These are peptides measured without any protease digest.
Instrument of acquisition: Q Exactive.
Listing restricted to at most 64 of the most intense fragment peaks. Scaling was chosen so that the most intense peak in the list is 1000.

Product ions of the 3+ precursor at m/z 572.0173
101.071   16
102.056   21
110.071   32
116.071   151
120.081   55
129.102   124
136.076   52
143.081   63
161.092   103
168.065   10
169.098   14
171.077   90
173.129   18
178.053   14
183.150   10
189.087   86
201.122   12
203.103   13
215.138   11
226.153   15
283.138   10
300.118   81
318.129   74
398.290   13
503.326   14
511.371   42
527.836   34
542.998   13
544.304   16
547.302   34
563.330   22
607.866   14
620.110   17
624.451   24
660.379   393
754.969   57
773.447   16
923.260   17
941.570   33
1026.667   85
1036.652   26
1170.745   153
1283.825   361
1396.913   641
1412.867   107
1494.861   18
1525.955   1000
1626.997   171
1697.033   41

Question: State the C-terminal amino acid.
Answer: L/I (leucine or isoleucine).

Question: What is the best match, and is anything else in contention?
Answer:
  STELLIRKLPFQRL, very high

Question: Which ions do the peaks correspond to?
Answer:
y4	563.330
y5	660.379
y9	1170.745
y10	1283.825
y11	1396.913
y12	1525.955
y13	1626.997
b2	189.087
b3	318.129
b5	544.304
b8	941.570
b9++	527.836
y12-NH3++	754.969
b2-H2O	171.077
b3-H2O	300.118
b9-H2O	1036.652
a2	161.092
int LIRK	511.371
immonium Q	101.071
immonium E	102.056
immonium F	120.081

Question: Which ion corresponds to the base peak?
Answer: The peak at m/z 1525.955 belongs to y12, i.e. the last 12 residues (ELLIRKLPFQRL), charge 1+.